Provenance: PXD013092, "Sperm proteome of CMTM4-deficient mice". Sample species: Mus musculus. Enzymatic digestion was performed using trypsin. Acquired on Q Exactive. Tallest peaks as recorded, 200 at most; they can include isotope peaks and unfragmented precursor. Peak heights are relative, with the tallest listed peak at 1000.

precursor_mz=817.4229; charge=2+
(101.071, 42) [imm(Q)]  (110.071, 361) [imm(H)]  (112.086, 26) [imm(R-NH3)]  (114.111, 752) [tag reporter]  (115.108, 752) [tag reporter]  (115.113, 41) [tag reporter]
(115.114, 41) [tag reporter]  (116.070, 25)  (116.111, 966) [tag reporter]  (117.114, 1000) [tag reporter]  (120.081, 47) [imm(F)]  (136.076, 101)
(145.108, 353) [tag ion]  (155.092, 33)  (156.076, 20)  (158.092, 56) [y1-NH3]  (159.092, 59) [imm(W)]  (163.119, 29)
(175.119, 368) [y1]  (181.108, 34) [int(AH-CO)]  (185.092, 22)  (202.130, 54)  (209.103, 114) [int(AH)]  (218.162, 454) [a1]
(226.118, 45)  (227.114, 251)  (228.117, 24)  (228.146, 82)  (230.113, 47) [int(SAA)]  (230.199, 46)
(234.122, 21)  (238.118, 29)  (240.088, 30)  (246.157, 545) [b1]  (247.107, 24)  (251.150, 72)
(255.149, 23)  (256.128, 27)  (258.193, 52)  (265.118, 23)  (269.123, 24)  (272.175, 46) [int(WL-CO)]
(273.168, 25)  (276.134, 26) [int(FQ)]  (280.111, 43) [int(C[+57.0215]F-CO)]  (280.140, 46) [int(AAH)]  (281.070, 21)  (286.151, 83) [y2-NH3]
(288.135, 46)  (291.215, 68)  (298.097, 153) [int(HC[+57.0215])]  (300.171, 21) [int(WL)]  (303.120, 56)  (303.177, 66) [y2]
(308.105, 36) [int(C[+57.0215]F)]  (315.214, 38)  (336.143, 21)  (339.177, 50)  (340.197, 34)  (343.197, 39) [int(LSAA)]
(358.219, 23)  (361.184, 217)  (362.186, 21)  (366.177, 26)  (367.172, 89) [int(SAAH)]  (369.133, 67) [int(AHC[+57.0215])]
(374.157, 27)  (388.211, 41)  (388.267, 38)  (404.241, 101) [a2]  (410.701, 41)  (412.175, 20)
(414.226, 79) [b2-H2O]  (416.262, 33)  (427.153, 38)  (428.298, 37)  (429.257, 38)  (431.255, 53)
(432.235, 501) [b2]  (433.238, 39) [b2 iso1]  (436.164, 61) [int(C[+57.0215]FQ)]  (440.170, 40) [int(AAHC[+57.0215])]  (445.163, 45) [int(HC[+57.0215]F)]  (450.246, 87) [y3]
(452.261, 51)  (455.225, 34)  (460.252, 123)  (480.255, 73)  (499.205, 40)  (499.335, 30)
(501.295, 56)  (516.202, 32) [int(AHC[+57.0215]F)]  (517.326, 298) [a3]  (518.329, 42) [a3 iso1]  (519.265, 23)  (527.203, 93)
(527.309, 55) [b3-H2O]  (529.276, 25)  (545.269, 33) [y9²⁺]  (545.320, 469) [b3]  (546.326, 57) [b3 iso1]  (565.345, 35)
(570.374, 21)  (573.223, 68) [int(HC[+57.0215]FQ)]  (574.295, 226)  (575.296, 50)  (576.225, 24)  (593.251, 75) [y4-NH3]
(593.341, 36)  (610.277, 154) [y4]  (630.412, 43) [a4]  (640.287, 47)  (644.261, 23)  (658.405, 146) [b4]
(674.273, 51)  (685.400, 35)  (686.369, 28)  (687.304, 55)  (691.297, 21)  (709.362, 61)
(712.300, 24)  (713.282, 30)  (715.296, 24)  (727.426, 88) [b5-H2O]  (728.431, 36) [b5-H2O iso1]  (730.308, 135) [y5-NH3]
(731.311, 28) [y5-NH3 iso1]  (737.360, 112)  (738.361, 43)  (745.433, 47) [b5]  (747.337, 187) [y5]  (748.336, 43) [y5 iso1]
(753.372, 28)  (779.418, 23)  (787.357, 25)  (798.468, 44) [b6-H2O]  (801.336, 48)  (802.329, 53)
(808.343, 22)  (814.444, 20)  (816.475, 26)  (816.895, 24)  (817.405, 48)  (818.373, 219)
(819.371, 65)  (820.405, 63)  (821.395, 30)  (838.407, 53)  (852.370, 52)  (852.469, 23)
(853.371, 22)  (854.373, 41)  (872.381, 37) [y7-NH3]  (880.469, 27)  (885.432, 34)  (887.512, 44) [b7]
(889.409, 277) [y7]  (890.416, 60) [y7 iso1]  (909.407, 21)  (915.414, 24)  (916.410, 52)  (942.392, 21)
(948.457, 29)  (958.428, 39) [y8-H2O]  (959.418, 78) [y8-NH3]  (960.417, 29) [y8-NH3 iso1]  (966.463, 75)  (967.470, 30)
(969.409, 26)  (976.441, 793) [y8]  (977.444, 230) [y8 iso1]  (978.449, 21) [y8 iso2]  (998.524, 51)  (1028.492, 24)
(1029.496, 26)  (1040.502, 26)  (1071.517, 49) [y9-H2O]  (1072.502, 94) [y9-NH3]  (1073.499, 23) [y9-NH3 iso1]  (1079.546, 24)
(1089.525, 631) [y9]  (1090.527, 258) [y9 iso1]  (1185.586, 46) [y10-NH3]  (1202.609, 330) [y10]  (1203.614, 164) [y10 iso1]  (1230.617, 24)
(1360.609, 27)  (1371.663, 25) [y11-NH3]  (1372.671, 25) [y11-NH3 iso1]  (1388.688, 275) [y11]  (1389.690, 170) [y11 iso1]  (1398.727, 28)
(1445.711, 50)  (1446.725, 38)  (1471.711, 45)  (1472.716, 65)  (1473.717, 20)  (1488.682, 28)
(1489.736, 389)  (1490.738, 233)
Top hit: [+144.1021]-TWLLSAAHC[+57.0215]FQR (0.99)
Elemental formula: C71[13C]3H112N21[15N]O18S | Theoretical neutral mass: 1632.8317 Da | Mass error: -0.3 ppm | Cleavages seen: 10 of 11 | Source protein: Inactive serine protease 39 (Prss39, O70169) | Protein positions: 101-112 | Taxon: Mus musculus | Observed mass: 1632.831 Da | Stretches of unproven order: none